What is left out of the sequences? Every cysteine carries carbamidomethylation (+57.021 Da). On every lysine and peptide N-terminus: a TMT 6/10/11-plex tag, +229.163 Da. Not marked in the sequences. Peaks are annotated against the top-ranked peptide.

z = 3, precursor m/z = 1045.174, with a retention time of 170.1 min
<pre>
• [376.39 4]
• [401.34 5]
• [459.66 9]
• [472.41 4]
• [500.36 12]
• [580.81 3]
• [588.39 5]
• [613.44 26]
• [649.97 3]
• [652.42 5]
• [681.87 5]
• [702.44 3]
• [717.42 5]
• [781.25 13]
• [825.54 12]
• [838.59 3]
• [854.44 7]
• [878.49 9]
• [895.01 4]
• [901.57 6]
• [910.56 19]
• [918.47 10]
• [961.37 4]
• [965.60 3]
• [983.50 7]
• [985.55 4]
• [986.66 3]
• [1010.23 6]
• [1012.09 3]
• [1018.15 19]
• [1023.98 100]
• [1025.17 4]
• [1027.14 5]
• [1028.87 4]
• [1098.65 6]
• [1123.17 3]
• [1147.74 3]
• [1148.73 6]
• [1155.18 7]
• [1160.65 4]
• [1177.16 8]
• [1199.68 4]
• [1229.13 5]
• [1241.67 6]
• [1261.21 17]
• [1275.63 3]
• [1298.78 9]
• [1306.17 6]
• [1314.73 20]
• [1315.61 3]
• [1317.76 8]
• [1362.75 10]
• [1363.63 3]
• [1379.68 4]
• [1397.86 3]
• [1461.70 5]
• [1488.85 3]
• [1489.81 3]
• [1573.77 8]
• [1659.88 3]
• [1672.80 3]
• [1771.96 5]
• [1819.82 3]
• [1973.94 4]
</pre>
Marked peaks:
y1 376.39
b2 401.34
y5++ 459.66
a3 472.41
b3 500.36
y7++ 580.81
b4 613.44
y3 652.42
y9++ 681.87
y11++ or y4 781.25
b6 825.54
y12++ 838.59
y14++ 910.56
y5 918.47
b7 985.55
b7 isotope 986.66
b8 1098.65
y18++ 1155.18
y7 1160.65
b20++ 1177.16
b9 1199.68
b21++ 1241.67
y20++ 1261.21
y8 1275.63
b22++ 1306.17
b10 1314.73
b10 isotope 1315.61
y21++ 1317.76
y9 1362.75
y9 isotope 1363.63
b23++ 1379.68
y10 1461.70
b13 1573.77
b14 1672.80
b15 1771.96
y14 1819.82
b17 1973.94
Candidates:
- NGVLPDCLTDGSDVVSDLEHEEM(+15.99)K - 0.99
Mods: oxidation on M23
Elemental formula: C125[13C]8H215N31[15N]2O49S2
Share of listed intensity explained: 54%
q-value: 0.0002
Source protein: Cilia- and flagella-associated protein 36 (CFAP36, Q96G28)
Precursor neutral mass: 3132.500 Da
Order not shown by the fragments: N1-G2, P5-D6, G11-S12, L18-E19

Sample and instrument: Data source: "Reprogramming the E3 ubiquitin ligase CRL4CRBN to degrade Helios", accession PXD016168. Taxonomy: Homo sapiens. Sample conditions: run type: fraction series; strain: Jurkat; material: cells; health: T-cell acute lymphoblastic leukemia cell line; time: 4 hours; tmt channels: vehicle (DMSO) x3, ALV1 1 µM, ALV2 1 µM; fraction: 22. Proteolysis: trypsin. Instrument = Orbitrap Fusion Lumos; fragmentation = CID. Expect fragment mass errors of up to 0.5 m/z.